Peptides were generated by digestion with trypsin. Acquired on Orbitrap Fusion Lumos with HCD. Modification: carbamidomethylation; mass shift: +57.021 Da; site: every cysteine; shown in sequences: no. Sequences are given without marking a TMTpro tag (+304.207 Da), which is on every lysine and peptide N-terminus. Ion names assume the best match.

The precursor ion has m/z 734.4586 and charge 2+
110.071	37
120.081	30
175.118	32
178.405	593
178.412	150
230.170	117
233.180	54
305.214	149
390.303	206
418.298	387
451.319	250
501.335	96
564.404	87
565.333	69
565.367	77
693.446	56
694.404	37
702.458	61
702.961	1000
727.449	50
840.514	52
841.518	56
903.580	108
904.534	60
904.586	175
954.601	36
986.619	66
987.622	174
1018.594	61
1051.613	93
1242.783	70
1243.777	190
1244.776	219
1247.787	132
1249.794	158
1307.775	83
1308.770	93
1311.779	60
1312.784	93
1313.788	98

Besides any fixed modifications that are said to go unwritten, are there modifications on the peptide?
Yes, report oxidation on M2.

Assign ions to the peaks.
451.32: y1 +K, 564.40: y2 +L, 693.45: y3 +E, 903.58: y5 +PL, 418.30: b1 +I, 565.33: b2 +M(ox), 986.62: y6-CH4SO, 501.34: b2-CH4SO, 840.51: b5-CH4SO, 390.30: a1, 702.46: parent-CH4SO++, 305.21: tag ion, 841.52: b5-CH4SO M+1

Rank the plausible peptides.
IM(ox)PLELK
Assignment confidence: 0.99

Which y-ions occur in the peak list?
y1, y2, y3 and y5.

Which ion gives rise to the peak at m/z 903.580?
m/z 903.580 is due to y5, that is, the last 5 residues (PLELK), charge 1+.

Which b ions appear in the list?
b1 and b2.